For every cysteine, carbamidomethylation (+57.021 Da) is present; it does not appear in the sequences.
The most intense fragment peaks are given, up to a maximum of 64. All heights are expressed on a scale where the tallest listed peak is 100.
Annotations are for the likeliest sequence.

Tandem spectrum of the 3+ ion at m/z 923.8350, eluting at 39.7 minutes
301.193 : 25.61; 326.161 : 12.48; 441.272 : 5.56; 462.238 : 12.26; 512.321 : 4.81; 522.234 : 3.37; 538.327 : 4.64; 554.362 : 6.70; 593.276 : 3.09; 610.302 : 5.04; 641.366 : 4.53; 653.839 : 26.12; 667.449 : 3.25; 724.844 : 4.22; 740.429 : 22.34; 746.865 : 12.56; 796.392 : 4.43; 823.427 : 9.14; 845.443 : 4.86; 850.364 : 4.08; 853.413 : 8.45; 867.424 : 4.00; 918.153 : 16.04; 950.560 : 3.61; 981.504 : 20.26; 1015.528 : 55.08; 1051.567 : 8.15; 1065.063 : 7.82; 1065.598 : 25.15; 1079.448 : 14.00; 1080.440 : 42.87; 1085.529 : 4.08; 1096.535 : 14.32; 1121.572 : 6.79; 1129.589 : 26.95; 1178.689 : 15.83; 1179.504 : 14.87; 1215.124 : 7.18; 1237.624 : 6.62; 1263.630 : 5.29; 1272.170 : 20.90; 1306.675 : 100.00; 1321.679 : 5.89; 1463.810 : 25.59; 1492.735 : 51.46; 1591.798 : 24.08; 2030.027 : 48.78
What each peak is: 1306.675 is y11 | 1015.528 is y18^2 | 1492.735 is y13 | 2030.027 is y18 | 1129.589 is y20^2 | 653.839 is y11^2 | 1463.810 is b14 | 1065.598 is b10 | 1591.798 is y14 | 740.429 is b7 | 981.504 is y8 | 918.153 is precursor-NH3^3 | 1178.689 is b11 | 1096.535 is y9 | 746.865 is y13^2 | 462.238 is y4 | 853.413 is y7 | 1065.063 is y19^2 | 441.272 is int(LDLV) | 512.321 is b5 | 538.327 is int(PLDLV) | 641.366 is b6 | 796.392 is y14^2 | 950.560 is b9
Call: KVNGIEVPLDLVGEPLDKIYDSAER
Assignment confidence: 0.99
Chemical formula: C123H201N31O41
Monoisotopic mass: 2768.4596 Da
Precursor mass error: +8.5 ppm
Share of listed intensity explained: 71%
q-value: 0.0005
Observed mass: 2768.483 Da
Stretches of unproven order: K1-I5, P8-L9, G13-E14, P15-L16, I19-D21, S22-R25

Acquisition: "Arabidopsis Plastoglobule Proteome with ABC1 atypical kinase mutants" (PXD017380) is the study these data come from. Sample species: Arabidopsis thaliana. Conditions of this sample: strain: Col-0; time: 2.5 weeks growth; medium: soil, 16 hour photoperiod. Digestion enzyme: trypsin. Acquired on Q Exactive.